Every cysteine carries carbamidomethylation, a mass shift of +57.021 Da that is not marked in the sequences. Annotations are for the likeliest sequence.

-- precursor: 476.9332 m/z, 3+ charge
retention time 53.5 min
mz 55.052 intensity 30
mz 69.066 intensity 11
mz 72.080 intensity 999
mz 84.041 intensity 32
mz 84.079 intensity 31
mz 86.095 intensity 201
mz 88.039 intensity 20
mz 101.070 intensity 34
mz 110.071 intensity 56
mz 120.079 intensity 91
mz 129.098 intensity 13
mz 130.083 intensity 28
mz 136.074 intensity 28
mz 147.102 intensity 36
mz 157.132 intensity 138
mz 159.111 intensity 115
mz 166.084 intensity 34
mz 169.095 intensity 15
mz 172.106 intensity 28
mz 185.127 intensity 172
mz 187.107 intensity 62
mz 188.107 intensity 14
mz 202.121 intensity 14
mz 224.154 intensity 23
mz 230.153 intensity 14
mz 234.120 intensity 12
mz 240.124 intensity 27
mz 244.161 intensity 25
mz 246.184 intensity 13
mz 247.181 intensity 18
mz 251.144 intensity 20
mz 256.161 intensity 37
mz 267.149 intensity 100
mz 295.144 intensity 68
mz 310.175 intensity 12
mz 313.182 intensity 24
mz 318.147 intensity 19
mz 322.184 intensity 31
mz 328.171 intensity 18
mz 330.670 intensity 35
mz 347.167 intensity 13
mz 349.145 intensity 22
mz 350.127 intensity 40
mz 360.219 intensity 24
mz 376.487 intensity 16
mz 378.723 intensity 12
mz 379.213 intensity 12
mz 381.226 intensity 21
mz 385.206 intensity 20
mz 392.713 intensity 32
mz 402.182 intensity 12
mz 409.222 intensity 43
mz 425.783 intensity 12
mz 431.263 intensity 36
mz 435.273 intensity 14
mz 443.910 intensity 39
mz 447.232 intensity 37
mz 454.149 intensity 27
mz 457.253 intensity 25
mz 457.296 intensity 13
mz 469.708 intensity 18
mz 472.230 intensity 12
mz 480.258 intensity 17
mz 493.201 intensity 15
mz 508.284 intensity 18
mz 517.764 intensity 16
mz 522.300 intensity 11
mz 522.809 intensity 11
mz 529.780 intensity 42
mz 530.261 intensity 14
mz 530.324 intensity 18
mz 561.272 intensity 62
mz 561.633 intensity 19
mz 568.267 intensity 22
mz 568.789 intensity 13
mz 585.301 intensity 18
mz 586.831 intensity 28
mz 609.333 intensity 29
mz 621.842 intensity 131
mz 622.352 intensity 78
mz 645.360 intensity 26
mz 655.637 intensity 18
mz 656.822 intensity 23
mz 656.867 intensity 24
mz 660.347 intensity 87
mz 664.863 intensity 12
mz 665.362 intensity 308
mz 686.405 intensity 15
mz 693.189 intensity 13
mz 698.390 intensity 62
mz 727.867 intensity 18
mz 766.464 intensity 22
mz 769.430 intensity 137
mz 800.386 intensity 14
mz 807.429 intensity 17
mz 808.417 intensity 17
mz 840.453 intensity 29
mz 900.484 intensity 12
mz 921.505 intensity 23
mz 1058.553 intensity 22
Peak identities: 72.080 -> imm(V), 665.362 -> y12 2+, 86.095 -> imm(L/I), 185.127 -> AL internal, 157.132 -> AL-CO internal, 621.842 -> y11 2+, 159.111 -> a2, 187.107 -> b2, 110.071 -> imm(H), 529.780 -> y9 2+, 443.910 -> y12 3+, 431.263 -> y4, 322.184 -> ALH internal, 84.079 -> imm(K-NH3), 136.074 -> imm(Y), 172.106 -> y3-NH3 2+, 645.360 -> y6, 360.219 -> y3, 921.505 -> y8, 1058.553 -> y9, 88.039 -> imm(D), 530.324 -> y5, 508.284 -> b5, 808.417 -> y7, 169.095 -> b2-H2O, 230.153 -> a3, 435.273 -> ALHL internal, 246.184 -> y2
Best hit: VSALHLYDVANVK
Probability: 99%
Elemental formula: C65H105N17O19
Error: +0.4 ppm
Protein: Malate dehydrogenase (L484_015952, W9QNR6)
Position in protein: 103-115
Cleavage: one end was not made by the enzyme
Order not fixed by the main ion series: A3-L4, V12-K13

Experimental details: The specimen is from Morus alba. The sample: material: suspension culture cells; extract: total protein, phenol extraction, tryptic digest. The digest was prepared with trypsin. The instrument was 6550 iFunnel Q-TOF LC/MS, and the fragmentation method was CID.